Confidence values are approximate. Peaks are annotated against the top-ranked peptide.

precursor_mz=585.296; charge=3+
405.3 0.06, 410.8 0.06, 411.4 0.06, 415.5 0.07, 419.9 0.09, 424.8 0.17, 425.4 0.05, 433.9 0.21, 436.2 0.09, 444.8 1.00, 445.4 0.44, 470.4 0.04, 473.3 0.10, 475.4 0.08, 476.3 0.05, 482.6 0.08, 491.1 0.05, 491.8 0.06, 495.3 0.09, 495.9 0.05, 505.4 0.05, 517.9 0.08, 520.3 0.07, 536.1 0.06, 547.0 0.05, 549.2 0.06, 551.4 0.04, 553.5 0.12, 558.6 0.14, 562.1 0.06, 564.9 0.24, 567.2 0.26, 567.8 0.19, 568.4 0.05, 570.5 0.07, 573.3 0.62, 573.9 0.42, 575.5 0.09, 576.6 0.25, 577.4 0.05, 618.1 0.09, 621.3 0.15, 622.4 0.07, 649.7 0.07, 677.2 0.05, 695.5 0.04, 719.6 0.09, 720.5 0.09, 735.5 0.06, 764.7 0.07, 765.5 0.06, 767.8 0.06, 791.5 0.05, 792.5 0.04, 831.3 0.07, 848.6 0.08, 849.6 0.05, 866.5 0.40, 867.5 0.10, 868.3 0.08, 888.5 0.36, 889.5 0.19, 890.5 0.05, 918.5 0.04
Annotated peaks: 405.3 -> y4 | 424.8 -> b9-H2O++ | 433.9 -> b9++ | 444.8 -> y9++ | 473.3 -> b10-H2O++ | 482.6 -> b10++ | 495.3 -> y10++ | 517.9 -> b11++ | 520.3 -> y5 | 551.4 -> b6 | 558.6 -> b12-H2O++ | 567.8 -> b12++ | 618.1 -> b13++ | 621.3 -> y6 | 622.4 -> y6 isotope | 720.5 -> y7 | 791.5 -> y8 | 866.5 -> b9 | 867.5 -> b9 isotope | 888.5 -> y9 | 889.5 -> y9 isotope
Top candidate: AGHDAVLTTPAVTDNGSK, 0.90
Elemental formula: C73H120N22O28; Share of listed intensity explained: 45%; Bond coverage: 8 of 17; Precursor neutral mass: 1752.866 Da; Residues whose order the peaks leave open: A1-V6, L7-T8, N15-K18

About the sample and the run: Species in the dataset: Bathymodiolus thermophilus and Bathymodiolus azoricus. Peptides were generated by digestion with trypsin. Fragment m/z values are accurate only to about 0.5.